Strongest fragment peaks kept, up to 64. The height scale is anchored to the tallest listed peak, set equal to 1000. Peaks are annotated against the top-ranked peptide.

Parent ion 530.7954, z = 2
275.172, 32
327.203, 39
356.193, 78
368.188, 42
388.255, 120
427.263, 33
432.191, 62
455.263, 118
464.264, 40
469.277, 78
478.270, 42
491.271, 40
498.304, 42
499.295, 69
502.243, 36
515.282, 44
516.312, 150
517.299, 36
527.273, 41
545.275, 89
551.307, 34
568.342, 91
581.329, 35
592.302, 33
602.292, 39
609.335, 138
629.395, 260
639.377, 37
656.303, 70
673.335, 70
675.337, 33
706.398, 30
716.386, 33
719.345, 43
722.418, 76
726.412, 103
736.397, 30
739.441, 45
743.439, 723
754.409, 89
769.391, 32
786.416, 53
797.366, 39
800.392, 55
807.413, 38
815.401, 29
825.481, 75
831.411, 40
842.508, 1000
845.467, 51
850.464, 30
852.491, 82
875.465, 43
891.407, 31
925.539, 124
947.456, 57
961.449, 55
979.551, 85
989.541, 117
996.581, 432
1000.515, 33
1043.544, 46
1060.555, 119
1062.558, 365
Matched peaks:
m/z 275.172: y2
m/z 327.203: int(VNL)
m/z 356.193: int(NLQ)
m/z 388.255: y3
m/z 432.191: b4
m/z 455.263: int(VNLQ)
m/z 469.277: int(NLQI)
m/z 498.304: y4-H2O
m/z 516.312: y4
m/z 545.275: b5
m/z 609.335: b6-CH4SO
m/z 629.395: y5
m/z 656.303: b6-NH3
m/z 673.335: b6
m/z 722.418: b7-CH4SO
m/z 726.412: y6-NH3
m/z 743.439: y6
m/z 769.391: b7-NH3
m/z 786.416: b7
m/z 825.481: y7-NH3
m/z 842.508: y7
m/z 925.539: y8-CH4SO
m/z 989.541: y8
Suggested sequence: AM(+15.99)VNLQIQK (high)
Calculated monoisotopic mass: 1059.5747 Da
Precursor error: +1.5 ppm
Intensity explained: 58%
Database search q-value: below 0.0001
Neutral mass: 1059.576 Da
Order not shown by the fragments: Q8-K9

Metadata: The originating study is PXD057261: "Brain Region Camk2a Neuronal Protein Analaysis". The sample analysed here came from Mus musculus. Brain tissue sonicated in urea/SDS lysis buffer, lipid and nucleic acid removal, pre-clearing, enrichment of azide-labelled proteins on DBCO agarose beads, digestion, desalting; nanoElute C18 25 cm, 32 min gradient, timsTOF Pro DDA-PASEF. Sample details: extract: BONCAT-labelled protein enrichment (DBCO beads). The proteins underwent trypsin digestion. Instrument | timsTOF Pro.